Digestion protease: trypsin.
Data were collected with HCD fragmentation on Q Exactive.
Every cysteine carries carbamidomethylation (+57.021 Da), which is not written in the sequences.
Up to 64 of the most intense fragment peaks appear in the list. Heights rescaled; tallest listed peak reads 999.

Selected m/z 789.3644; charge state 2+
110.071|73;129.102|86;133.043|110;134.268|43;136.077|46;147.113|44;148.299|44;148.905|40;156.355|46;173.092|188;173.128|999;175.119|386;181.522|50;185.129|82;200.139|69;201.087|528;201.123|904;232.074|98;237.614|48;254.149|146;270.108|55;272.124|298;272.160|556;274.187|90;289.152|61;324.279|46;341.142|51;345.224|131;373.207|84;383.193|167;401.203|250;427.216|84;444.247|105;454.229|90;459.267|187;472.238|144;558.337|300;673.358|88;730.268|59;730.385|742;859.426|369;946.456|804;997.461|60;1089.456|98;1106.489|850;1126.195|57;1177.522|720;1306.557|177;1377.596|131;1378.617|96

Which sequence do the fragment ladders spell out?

The precursor at m/z 789.3644 with charge 2+ has a neutral mass of 1576.714 Da.

y ladder from the C-terminus, baseline water + proton = 19.018:
y1 175.119: +156.101 = R
y2 274.187: +99.068 = V
y3 345.224: +71.037 = A
y4 459.267: +114.043 = N
y5 558.337: +99.070 = V
y6 673.358: +115.021 = D
y7 730.385: +57.027 = G
y8 859.426: +129.041 = E
y9 946.456: +87.030 = S
y10 1106.489: +160.033 = C(+57.02)
y11 1177.522: +71.033 = A
y12 1306.557: +129.035 = E
y13 1377.596: +71.039 = A
Step from the final y ion to the whole peptide (MH+): 200.13 = perhaps L/I + S, or T + V (order unknown)

b series, N-terminal residue first, counted from a proton (1.007):
b2 201.123: +200.116 = perhaps L/I + S, or T + V (order unknown)
b3 272.160: +71.037 = A
b4 401.203: +129.043 = E
b5 472.238: +71.035 = A

Combined: <gap 200.116>AEACSEGDVNAVR. These steps give only the mass of each gap.

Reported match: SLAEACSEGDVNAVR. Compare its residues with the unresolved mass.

SL accounts for the 200.116 gap (calc. 200.116).
Whole peptide: calculated 1576.715 Da, measured 1576.714.

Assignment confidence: confident, 99%
Ions assigned:
173.128 → a(2)
201.123 → b(2)
1106.489 → y(10)
946.456 → y(9)
730.385 → y(7)
1177.522 → y(11)
272.160 → b(3)
201.087 → AE internal
175.119 → y(1)
859.426 → y(8)
558.337 → y(5)
272.124 → AEA internal
401.203 → b(4)
173.092 → AE-CO internal
459.267 → y(4)
1306.557 → y(12)
383.193 → b(4)-H2O
254.149 → b(3)-H2O
472.238 → b(5)
1377.596 → y(13)
345.224 → y(3)
133.043 → imm C(cam)
444.247 → a(5)
232.074 → AC internal
1089.456 → y(10)-NH3
274.187 → y(2)
454.229 → b(5)-H2O
673.358 → y(6)
373.207 → a(4)
185.129 → LA internal